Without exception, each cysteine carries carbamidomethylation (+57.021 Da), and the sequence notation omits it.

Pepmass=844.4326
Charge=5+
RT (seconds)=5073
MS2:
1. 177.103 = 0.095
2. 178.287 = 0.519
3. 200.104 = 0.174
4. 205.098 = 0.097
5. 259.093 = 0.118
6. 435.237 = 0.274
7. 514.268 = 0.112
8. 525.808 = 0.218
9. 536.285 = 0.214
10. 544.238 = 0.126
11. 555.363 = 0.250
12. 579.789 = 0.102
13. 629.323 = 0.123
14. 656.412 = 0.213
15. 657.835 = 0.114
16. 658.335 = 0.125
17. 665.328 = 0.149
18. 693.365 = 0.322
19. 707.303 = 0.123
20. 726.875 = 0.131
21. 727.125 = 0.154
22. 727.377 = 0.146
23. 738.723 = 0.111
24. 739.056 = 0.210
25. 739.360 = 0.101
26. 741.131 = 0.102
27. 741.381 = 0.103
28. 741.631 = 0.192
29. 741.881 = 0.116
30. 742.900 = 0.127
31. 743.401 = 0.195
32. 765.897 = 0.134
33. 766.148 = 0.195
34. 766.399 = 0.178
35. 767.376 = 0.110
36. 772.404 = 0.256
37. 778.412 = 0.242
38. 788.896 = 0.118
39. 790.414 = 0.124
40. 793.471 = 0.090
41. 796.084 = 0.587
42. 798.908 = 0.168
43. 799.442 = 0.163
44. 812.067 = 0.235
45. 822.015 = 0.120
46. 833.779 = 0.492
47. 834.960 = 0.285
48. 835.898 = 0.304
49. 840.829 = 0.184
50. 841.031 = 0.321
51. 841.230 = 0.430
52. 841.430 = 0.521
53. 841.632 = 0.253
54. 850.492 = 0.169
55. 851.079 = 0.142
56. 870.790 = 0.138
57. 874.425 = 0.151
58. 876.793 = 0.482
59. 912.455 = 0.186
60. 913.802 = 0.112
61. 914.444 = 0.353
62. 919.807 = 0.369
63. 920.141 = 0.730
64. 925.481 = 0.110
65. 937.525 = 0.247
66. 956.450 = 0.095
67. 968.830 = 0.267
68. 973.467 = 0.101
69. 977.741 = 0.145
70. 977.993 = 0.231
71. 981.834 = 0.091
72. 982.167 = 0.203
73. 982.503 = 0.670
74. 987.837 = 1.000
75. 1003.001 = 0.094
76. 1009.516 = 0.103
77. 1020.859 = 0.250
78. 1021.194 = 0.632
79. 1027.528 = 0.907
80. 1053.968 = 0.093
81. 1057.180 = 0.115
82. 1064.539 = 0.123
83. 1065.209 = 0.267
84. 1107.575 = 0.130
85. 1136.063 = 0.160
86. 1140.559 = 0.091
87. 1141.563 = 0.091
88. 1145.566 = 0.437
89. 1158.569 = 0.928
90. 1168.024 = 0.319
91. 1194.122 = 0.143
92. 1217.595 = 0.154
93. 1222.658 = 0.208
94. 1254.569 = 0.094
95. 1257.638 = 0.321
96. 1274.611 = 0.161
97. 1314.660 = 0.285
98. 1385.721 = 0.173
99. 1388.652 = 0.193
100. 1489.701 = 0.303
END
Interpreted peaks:
int GF-CO 177.103
int GF 205.098
int EE 259.093
int HTPV 435.237
y_10(2+) 525.808
y_5 555.363
y_6 656.412
y_13(2+) 693.365
y_21(3+) 738.723
y_21(3+) isotope 739.056
y_14(2+) 742.900
y_14(2+) isotope 743.401
b_7 767.376
y_22(3+) 772.404
y_7 793.471
y_23(3+) 796.084
y_15(2+) 799.442
y_24(3+) 833.779
y_16(2+) 834.960
parent-H2O(5+) 840.829
parent-NH3(5+) 841.031
parent-NH3(5+) isotope 841.230
parent-NH3(5+) 2nd isotope 841.430
parent-NH3(5+) 3rd isotope 841.632
y_8 850.492
b_24(3+) 874.425
y_25(3+) 876.793
b_8 914.444
y_26(3+) 919.807
y_26(3+) isotope 920.141
y_9 937.525
y_27(3+) 968.830
y_28(3+) 987.837
b_9-H2O 1009.516
y_29(3+) 1020.859
y_29(3+) isotope 1021.194
b_9 1027.528
y_30(3+) 1064.539
y_21(2+) 1107.575
b_10-H2O 1140.559
b_10-H2O isotope 1141.563
b_10 1158.569
y_12 1222.658
b_11 1257.638
b_12 1314.660
y_13 1385.721
Ranked matches:
1) LPTPWGDFLMVGFEELATGHDHVALVYGDISGHTPVLAR (0.99)
Modifications: none
Molecular formula: C194H289N49O55S
Calculated mass: 4217.1044 Da
Bond coverage: 23 of 38
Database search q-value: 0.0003
Taxon: Escherichia coli
Precursor neutral mass: 4217.127 Da
Order not fixed by the main ion series: L1-D7, G19-V23, G28-D29, P35-R39

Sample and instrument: The sample derives from Escherichia coli. Sample details: fraction: peptide SEC fraction 5. The enzyme used for digestion was trypsin. The mass spectrometer used was Orbitrap Fusion Lumos, with HCD as the fragmentation method.